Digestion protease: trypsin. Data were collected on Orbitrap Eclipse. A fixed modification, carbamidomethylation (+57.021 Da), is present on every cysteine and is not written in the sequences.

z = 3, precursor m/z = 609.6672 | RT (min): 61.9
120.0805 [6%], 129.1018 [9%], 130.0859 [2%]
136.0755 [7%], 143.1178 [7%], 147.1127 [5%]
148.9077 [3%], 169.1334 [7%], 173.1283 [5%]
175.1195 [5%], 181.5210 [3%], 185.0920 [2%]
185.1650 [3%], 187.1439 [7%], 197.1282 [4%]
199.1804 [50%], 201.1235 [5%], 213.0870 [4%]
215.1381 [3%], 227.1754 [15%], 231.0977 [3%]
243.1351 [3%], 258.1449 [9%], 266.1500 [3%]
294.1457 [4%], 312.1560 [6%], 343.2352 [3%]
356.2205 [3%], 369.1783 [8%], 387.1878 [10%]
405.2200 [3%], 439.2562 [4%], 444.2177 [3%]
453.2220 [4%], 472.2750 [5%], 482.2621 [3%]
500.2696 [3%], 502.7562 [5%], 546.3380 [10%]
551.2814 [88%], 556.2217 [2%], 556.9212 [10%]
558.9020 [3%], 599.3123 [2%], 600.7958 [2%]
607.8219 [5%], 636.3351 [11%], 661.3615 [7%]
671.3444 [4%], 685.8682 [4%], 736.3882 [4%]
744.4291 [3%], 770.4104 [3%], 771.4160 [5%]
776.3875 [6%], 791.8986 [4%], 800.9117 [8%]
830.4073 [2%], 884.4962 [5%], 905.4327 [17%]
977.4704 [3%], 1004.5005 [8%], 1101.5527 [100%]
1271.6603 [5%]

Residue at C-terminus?
Residue: arginine (R).

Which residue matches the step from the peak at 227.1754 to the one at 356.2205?
Spacing 129.0451 -> glutamate (E), residue mass 129.0426.

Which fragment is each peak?
y1 = 175.1195, y5 = 546.3380, y6 = 661.3615, y7 = 776.3875, y8 = 905.4327, y8 2+ = 453.2220, y9 = 1004.5005, y9 2+ = 502.7562, y10 = 1101.5527, y10 2+ = 551.2814, y11 2+ = 607.8219, y12 = 1271.6603, y12 2+ = 636.3351, y13 2+ = 685.8682, y14 2+ = 736.3882, y15 2+ = 800.9117, b2 = 227.1754, b3 = 356.2205, y8-H2O 2+ = 444.2177, y11-NH3 2+ = 599.3123, y15-H2O 2+ = 791.8986, b4-H2O = 439.2562, a2 = 199.1804, int(PV-CO) = 169.1334, int(TV-CO) = 173.1283, int(PV) = 197.1282, int(TV) = 201.1235, int(ET-H2O) = 213.0870, int(IE-CO) = 215.1381, int(ET) = 231.0977, int(IE) = 243.1351, int(TVG) = 258.1449, int(ETVG) = 387.1878, int(PVEDD) = 556.2217

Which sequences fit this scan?
LIETVGIPVEDDKGSVR (0.99)

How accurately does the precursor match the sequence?
Compared with the calculated m/z (609.6668), the error amounts to +0.7 ppm.